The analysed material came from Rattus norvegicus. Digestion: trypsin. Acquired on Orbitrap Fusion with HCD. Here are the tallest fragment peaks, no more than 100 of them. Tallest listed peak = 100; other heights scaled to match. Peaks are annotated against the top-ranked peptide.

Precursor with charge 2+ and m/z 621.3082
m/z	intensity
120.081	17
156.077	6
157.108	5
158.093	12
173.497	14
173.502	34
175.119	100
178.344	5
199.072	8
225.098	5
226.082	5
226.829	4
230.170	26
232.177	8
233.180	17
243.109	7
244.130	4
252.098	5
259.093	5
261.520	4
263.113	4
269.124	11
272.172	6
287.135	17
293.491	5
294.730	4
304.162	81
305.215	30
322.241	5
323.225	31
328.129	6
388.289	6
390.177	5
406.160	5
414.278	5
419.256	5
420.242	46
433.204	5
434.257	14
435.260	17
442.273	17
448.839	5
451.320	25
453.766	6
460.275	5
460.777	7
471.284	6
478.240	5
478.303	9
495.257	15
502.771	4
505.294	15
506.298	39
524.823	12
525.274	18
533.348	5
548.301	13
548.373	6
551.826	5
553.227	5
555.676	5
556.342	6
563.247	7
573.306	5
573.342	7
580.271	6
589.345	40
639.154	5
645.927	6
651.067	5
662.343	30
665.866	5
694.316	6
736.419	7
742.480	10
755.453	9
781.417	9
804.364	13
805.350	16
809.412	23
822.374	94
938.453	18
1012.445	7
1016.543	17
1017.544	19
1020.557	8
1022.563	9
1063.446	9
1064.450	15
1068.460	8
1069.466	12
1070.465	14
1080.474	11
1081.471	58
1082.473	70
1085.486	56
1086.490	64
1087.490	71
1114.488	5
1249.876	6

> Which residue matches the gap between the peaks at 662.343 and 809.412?
They sit 147.069 apart, and that matches phenylalanine (F) (residue mass 147.068).

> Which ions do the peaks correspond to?
120.081 [Imm-F]; 157.108 [y1-H2O+]; 158.093 [y1-NH3+]; 175.119 [y1+]; 287.135 [y2-NH3+]; 304.162 [y2+]; 305.215 [cleaved tag]; 390.177 [internal QNF]; 406.160 [internal FEE]; 420.242 [b1+]; 433.204 [y3+]; 548.301 [b2+]; 563.247 [y4-NH3+]; 580.271 [y4+]; 662.343 [b3+]; 694.316 [y5+]; 781.417 [a4+]; 804.364 [y6-H2O+]; 805.350 [y6-NH3+]; 809.412 [b4+]; 822.374 [y6+]; 938.453 [b5+]

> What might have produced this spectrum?
[+304.2071]-DQNFEER
Probability correct: 99%
Competing matches: none close

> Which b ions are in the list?
b1, b2, b3, b4 and b5.

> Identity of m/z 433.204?
m/z 433.204 is identified as y3+, representing the last 3 residues (EER), charge 1+.